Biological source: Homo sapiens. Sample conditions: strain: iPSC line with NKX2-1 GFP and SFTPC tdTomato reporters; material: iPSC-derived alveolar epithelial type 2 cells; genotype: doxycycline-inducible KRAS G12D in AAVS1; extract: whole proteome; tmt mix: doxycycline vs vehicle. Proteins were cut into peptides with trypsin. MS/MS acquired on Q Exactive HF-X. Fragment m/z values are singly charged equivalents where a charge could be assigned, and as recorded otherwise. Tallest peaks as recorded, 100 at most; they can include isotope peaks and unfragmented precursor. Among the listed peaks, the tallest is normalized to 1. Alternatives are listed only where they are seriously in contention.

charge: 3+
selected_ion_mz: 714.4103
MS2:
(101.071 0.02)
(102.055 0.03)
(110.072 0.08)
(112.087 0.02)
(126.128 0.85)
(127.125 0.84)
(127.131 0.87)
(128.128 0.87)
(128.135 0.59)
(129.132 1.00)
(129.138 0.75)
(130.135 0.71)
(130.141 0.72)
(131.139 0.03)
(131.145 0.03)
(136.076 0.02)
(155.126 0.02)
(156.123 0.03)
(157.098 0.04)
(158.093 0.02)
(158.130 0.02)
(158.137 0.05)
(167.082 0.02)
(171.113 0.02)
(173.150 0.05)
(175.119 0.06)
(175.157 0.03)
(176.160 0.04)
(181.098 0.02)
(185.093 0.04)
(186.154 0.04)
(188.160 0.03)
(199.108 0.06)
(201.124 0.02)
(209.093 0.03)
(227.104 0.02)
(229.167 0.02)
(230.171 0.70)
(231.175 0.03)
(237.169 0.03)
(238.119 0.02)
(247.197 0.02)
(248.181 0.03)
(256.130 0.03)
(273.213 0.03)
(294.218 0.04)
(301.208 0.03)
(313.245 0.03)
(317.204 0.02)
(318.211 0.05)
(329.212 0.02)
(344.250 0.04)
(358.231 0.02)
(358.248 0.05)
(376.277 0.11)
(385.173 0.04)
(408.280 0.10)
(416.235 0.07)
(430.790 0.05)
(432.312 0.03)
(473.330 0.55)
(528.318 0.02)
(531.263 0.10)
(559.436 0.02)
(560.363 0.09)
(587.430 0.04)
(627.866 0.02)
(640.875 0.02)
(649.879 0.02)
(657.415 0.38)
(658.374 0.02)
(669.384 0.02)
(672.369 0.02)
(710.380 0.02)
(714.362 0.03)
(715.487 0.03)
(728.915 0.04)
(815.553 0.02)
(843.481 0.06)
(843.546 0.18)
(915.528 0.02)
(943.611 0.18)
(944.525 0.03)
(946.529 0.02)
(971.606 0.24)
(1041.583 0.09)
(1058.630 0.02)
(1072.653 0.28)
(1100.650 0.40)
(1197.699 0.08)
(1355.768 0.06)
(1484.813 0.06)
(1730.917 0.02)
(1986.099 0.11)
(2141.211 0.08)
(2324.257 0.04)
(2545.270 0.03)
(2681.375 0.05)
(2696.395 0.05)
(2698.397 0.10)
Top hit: [+229.1629]-K[+229.1629]QQQEPTGEPSPK[+229.1629] (99%)
PTMs: a TMT 6/10/11-plex tag on the N-terminus, a TMT 6/10/11-plex tag on K1 and a TMT 6/10/11-plex tag on K13; Chemical formula: C85[13C]12H160N21[15N]3O29; Error: -0.3 ppm; Backbone bonds with an ion: 12 of 12; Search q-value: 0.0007; Protein match: High mobility group protein HMGI-C (HMGA2, P52926); Taxon: Homo sapiens; Order taken from the database: none
Fragment matches:
mz,ion
376.277,y_1
473.330,y_2
237.169,y_2++
560.363,y_3
657.415,y_4
329.212,y_4++
843.481,y_6
944.525,y_7
1041.583,y_8
587.430,b_1
294.218,b_1++
358.248,b_2++
843.546,b_3
971.606,b_4
1100.650,b_5
1197.699,b_6
649.879,b_7++
1355.768,b_8
1484.813,b_9
640.875,b_7-H2O++
669.384,b_8-H2O++
559.436,a_1
815.553,a_3
943.611,a_4
1072.653,a_5
2141.211,precursor
157.098,internal-PS-CO
167.082,internal-PS-H2O
171.113,internal-PT-CO
181.098,internal-PT-H2O
185.093,internal-PS
199.108,internal-PT
209.093,internal-EP-H2O
227.104,internal-EP
238.119,internal-PTG-H2O
256.130,internal-PTG
385.173,internal-EPTG
101.071,imm. Q
102.055,imm. E
230.171,whole tag
126.128,reporter ion
127.125,reporter ion
127.131,reporter ion
128.128,reporter ion
128.135,reporter ion
129.132,reporter ion
129.138,reporter ion
130.135,reporter ion
130.141,reporter ion
131.139,reporter ion
131.145,reporter ion
231.175,whole tag 13C